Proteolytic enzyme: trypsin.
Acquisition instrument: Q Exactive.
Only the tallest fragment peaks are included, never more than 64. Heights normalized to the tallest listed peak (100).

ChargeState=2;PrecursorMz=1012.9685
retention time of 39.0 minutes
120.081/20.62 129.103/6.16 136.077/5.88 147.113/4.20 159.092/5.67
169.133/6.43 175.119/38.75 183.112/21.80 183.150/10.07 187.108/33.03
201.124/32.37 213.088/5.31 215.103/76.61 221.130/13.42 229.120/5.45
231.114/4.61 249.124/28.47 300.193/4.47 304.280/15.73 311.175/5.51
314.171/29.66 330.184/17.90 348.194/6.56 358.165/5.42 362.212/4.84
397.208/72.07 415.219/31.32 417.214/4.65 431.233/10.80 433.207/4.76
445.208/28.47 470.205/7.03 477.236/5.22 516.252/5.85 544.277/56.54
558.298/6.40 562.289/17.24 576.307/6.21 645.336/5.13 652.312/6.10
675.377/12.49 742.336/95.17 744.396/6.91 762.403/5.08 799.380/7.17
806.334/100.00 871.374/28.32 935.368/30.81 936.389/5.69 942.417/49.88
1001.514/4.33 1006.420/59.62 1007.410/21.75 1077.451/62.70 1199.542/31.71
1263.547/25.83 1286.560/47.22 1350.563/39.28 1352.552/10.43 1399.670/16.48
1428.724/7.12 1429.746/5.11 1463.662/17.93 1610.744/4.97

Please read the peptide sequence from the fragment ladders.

The precursor ion (m/z 1012.9685, charge 2+) has a neutral mass of 2023.922 Da.

Reading from the C-terminal end, the y series starts at water plus a proton (19.018):
y1 175.119: +156.101 = R
y3 433.207: +258.088 = a gap consistent with E + E
y? 806.334: +373.127 = a stretch that the mass alone does not identify
y? 935.368: +129.034 = E
y? 1006.420: +71.052 = A
y? 1077.451: +71.031 = A
y? 1263.547: +186.096 = W
y? 1350.563: +87.016 = S
y? 1463.662: +113.099 = L/I
y? 1610.744: +147.082 = F
Delta (MH+ - last y): 414.19 = a stretch that the mass alone does not identify

Start at 1.007 (a proton) and follow the b series from the N-terminus:
b2 215.103: +214.096 = a gap that fits D + V (order open)
b3 314.171: +99.068 = V
b4 415.219: +101.048 = T
b5 562.289: +147.070 = F
b6 675.377: +113.088 = L/I
b7 762.403: +87.026 = S

Sequence with mass gaps: <gap 214.096>VTFLSWAAE<gap 373.127><gap 258.088>R. Any L could be I.

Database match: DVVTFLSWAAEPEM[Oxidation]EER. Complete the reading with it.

DV accounts for the 214.096 gap (calc. 214.095).
PEM[Oxidation] accounts for the 373.127 gap (calc. 373.131).
EE accounts for the 258.088 gap (calc. 258.085).
Calculated mass 2023.920 Da; observed 2023.922 Da.

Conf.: confident
Peak assignments: 120.081 -> imm F | 159.092 -> imm W | 175.119 -> y1 | 183.112 -> int(VT-H2O) | 187.108 -> a2 | 201.124 -> int(VT) | 215.103 -> b2 | 221.130 -> int(TF-CO) | 231.114 -> int(TF-H2O) | 249.124 -> int(TF) | 300.193 -> int(VVT) | 314.171 -> b3 | 330.184 -> int(VTF-H2O) | 348.194 -> int(VTF) | 397.208 -> b4-H2O | 415.219 -> b4 | 433.207 -> y3 | 544.277 -> b5-H2O | 562.289 -> b5 | 675.377 -> b6 | 742.336 -> y6-CH4SO | 744.396 -> b7-H2O | 762.403 -> b7 | 806.334 -> y6 | 935.368 -> y7 | 942.417 -> y8-CH4SO | 1001.514 -> b9-H2O | 1006.420 -> y8 | 1077.451 -> y9 | 1199.542 -> y10-CH4SO | 1263.547 -> y10 | 1286.560 -> y11-CH4SO | 1350.563 -> y11 | 1463.662 -> y12 | 1610.744 -> y13